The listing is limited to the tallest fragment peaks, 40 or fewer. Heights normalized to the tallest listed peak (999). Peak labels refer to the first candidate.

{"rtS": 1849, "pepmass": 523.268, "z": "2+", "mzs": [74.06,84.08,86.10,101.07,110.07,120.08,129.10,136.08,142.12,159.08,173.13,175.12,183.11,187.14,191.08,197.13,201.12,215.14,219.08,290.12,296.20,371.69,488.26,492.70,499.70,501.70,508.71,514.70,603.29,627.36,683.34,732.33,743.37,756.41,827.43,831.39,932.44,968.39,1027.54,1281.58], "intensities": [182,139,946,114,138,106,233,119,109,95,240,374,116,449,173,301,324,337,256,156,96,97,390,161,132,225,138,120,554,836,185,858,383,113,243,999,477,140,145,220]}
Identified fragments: [(175.12, "y_1 +R"), (488.26, "y_4 +AQN"), (603.29, "y_5 +D"), (732.33, "y_6 +E"), (831.39, "y_7 +V"), (932.44, "y_8 +T"), (215.14, "b_2 +IT"), (197.13, "b_2-H2O"), (296.20, "b_3-H2O"), (187.14, "a_2"), (173.13, "int(TV-CO)"), (183.11, "int(TV-H2O)"), (201.12, "int(TV)"), (74.06, "T immonium"), (86.10, "L/I immonium"), (101.07, "Q immonium")]
Sequence: ITVEDAQNR
Match confidence: very high, 99%
Monoisotopic mass: 1044.5200 Da; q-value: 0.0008; Order not shown by the fragments: A6-N8

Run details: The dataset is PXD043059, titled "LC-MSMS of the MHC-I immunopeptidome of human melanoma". The specimen is from Homo sapiens. The study maps the MHC class I immunopeptidome of human melanoma to identify tumor antigens for immunotherapy. HLA class I-bound peptides were immunopurified and sequenced by LC-MS/MS, and the peptides were identified against sample-specific databases built from RNA-sequencing. The deposited runs come from several melanoma samples (cell lines or tumor tissues), each injected once or twice, with no treatment groups. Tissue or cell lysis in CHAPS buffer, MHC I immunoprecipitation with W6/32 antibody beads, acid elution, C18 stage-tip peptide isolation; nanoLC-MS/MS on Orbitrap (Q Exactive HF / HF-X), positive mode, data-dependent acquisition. Sample conditions: extract: MHC class I immunoprecipitated peptides. Digestion enzyme: none used.